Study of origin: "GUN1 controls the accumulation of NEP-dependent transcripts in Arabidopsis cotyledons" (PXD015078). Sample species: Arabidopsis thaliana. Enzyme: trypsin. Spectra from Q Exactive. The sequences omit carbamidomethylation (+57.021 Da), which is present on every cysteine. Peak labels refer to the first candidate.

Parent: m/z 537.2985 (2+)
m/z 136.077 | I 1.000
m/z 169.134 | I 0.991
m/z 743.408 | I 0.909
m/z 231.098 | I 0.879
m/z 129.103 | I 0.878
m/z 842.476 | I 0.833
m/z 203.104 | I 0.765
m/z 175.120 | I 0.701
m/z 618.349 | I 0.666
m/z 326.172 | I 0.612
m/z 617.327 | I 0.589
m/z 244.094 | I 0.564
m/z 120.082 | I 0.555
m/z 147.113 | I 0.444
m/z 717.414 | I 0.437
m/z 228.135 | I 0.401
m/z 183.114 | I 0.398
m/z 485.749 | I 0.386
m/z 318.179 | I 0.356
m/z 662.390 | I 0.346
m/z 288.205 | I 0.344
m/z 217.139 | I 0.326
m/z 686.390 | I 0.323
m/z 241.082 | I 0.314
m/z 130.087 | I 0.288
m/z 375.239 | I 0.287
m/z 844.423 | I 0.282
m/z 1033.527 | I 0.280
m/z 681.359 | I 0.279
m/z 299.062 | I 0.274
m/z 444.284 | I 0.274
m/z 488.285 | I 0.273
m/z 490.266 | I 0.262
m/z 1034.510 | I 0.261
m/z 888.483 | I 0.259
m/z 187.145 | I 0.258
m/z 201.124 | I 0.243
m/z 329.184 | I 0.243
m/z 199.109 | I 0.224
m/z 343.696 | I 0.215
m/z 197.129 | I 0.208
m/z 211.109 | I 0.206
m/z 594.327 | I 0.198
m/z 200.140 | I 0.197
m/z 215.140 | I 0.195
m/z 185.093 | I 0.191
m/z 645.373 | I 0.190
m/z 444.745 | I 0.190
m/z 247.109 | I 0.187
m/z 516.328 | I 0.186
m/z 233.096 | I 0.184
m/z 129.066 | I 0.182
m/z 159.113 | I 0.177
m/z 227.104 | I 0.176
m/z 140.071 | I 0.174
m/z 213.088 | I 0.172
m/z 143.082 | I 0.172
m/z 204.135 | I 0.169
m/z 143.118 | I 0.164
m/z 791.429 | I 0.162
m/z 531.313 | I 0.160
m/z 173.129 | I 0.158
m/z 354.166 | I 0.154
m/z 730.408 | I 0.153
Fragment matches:
129.103 → y1-H2O
618.349 → y6
244.094 → b3
147.113 → y1
717.414 → y7
130.087 → y1-NH3
444.284 → y4
129.066 → b2
531.313 → y5
Rank 1: AGDLVSSPSLK (0.90)
PTMs: none
Molecular formula: C46H80N12O17
Precursor error: +5.6 ppm
Intensity explained: 17%
Bond coverage: 7 of 10
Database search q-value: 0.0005
Neutral mass: 1072.582 Da
Stretches of unproven order: A1-G2, P8-L10